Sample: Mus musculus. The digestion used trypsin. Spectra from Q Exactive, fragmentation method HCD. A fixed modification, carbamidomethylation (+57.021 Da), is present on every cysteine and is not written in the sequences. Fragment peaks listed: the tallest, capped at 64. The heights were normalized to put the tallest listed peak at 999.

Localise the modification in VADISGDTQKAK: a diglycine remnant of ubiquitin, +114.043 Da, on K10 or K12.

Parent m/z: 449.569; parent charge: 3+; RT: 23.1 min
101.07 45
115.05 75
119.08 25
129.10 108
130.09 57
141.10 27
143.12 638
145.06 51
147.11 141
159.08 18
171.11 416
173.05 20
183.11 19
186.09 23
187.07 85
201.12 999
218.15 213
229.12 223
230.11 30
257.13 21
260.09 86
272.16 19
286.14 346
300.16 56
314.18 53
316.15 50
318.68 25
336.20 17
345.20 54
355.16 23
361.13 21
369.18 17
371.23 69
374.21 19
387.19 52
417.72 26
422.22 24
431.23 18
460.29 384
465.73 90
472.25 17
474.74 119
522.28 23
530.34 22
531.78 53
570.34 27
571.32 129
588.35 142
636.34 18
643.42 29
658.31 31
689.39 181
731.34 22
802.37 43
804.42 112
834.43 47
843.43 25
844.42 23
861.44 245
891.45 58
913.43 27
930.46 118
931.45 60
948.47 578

Evidence: y1 at 147.11 and y2 at 218.15. Fits K10. Does not fit K12. Site assignment: K10 (VADISGDTQK(gg)AK).

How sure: high
Annotated peaks:
101.07 → Q immonium
129.10 → y1-H2O
130.09 → y1-NH3
143.12 → a2
145.06 → internal SG
147.11 → y1
159.08 → internal AD-CO
171.11 → b2
173.05 → internal GD
187.07 → internal AD
201.12 → y2-NH3
218.15 → y2
229.12 → internal DI
230.11 → internal TQ
260.09 → internal SGD
286.14 → b3
300.16 → internal ADI
314.18 → internal K(gg)A
316.15 → internal DIS
336.20 → y5-H2O^2
345.20 → y5^2
361.13 → internal SGDT
387.19 → internal ADIS
422.22 → y7-H2O^2
431.23 → y7^2
460.29 → y3
465.73 → y8-H2O^2
474.74 → y8^2
522.28 → y9-H2O^2
570.34 → y4-H2O
571.32 → y4-NH3
588.35 → y4
658.31 → b7
689.39 → y5
804.42 → y6
843.43 → y7-H2O
844.42 → y7-NH3
861.44 → y7
930.46 → y8-H2O
931.45 → y8-NH3
948.47 → y8